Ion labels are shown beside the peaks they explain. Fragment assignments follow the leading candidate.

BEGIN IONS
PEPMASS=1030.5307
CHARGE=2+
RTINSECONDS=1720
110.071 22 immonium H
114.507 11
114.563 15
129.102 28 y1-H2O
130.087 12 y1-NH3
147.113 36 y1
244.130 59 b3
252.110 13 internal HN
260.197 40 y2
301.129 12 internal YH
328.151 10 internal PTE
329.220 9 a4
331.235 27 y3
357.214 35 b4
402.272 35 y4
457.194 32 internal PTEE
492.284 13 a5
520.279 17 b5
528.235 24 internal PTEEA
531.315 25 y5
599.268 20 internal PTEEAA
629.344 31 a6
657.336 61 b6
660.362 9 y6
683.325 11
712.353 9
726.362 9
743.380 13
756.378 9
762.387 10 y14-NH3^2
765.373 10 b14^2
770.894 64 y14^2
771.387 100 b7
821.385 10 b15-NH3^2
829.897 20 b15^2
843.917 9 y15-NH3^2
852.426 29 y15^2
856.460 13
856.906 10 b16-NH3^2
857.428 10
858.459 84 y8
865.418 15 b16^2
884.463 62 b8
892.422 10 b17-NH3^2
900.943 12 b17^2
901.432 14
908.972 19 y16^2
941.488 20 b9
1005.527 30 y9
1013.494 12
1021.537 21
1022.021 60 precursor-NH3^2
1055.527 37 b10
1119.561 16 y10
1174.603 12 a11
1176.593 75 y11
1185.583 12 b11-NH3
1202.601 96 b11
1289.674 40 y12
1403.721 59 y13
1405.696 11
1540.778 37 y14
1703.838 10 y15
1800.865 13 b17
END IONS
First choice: SGVLYHNLGNFPTEEAAIK
Confidence: 99%
Lower-ranked matches: none
Theoretical neutral mass: 2059.0375 Da | Precursor error: +4.6 ppm | Matched intensity: 91% | Backbone bonds with an ion: 15 of 18 | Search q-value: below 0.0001 | From protein: Conserved hypothetical archaeal protein (MMP1637, Q6LWR9) | Measured neutral mass: 2059.047 Da

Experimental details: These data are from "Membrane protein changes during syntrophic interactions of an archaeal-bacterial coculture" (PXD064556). Organisms in this study: Nitratidesulfovibrio vulgaris str. Hildenborough and Methanococcus maripaludis S2. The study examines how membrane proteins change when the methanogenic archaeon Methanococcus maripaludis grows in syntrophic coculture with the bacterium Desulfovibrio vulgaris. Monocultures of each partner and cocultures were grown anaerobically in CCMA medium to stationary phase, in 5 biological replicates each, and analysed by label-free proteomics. Digested with trypsin. Spectra were recorded on Orbitrap Exploris 480 using HCD fragmentation.